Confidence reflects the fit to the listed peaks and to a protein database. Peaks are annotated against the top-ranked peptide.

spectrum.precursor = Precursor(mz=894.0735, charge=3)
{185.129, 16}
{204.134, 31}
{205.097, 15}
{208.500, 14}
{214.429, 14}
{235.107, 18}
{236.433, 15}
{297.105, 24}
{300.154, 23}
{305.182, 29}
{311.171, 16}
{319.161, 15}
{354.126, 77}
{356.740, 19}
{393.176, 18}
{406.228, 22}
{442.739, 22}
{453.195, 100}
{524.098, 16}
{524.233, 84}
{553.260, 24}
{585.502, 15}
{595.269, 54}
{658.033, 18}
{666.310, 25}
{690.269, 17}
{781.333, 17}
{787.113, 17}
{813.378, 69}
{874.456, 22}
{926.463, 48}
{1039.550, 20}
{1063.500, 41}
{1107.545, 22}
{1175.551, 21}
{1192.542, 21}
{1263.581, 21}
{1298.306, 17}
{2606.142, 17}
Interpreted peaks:
305.182	y3
406.228	y4
666.310	y6
813.378	y7
926.463	y8
1039.550	y9
185.129	b2
300.154	b3
Proposed peptides: {"ALDFQDAQSYADDNSLLFMETSAK": "90%"}
Elemental formula: C116H174N28O43S; Calculated mass: 2679.2010 Da; Error: -0.9 ppm; Bonds covered: 8 of 23; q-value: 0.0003; Order not shown by the fragments: A1-L2, F4-S15, M19-E20, S22-K24

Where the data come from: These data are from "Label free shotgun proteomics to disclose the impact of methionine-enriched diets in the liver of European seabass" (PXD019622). Species: Dicentrarchus labrax. Conditions of this sample: material: liver; time: 85 days of feeding. Enzyme used for proteolysis: trypsin. The instrument was Q Exactive.